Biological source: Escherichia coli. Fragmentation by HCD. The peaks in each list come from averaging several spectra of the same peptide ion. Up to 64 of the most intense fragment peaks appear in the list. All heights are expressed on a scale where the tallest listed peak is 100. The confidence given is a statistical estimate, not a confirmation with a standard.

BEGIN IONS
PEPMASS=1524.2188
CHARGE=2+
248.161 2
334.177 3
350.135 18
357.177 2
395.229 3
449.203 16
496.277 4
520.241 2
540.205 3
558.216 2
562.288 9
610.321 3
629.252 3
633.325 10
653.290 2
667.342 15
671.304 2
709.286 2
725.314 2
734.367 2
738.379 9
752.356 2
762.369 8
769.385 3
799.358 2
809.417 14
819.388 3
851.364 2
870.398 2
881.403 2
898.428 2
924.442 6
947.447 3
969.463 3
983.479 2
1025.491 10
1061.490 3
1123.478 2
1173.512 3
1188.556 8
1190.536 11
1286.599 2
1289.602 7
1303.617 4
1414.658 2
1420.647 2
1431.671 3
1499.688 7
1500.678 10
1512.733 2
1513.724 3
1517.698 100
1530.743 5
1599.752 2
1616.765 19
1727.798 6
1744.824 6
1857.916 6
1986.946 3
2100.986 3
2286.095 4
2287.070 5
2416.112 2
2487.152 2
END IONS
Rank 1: DAYVLAEGQNELQVPMTYTDAAGNTFTK (prob. 0.99)
Elemental formula: C133H203N33O47S | Monoisotopic mass: 3046.4230 Da | Intensity explained: 87% | Protein's organism: Escherichia coli | Order not fixed by the main ion series: D1-Y3, T27-K28
Marked peaks: y2 248.16; y3 395.23; y4 496.28; y5 610.32; y6 667.34; y7 738.38; y8 809.42; y9 924.44; y10 1025.49; y11 1188.56; y12 1289.60; y13 1420.65; y14 1517.70; y15 1616.77; y16 1744.82; y17 1857.92; y18 1986.95; y19 2100.99; b3 350.14; b4 449.20; b5 562.29; b6 633.33; b7 762.37; b8 819.39; b9 947.45; b10 1061.49; b11 1190.54; b12 1303.62; b13 1431.67; b14 1530.74; y14-H2O 1499.69; y14-NH3 1500.68; y15-NH3 1599.75; y16-NH3 1727.80; b11-NH3 1173.51; b12-NH3 1286.60; b13-NH3 1414.66; b14-H2O 1512.73; b14-NH3 1513.72; a7 734.37; internal-AYV 334.18; internal-NEL 357.18; internal-PMTYTD 709.29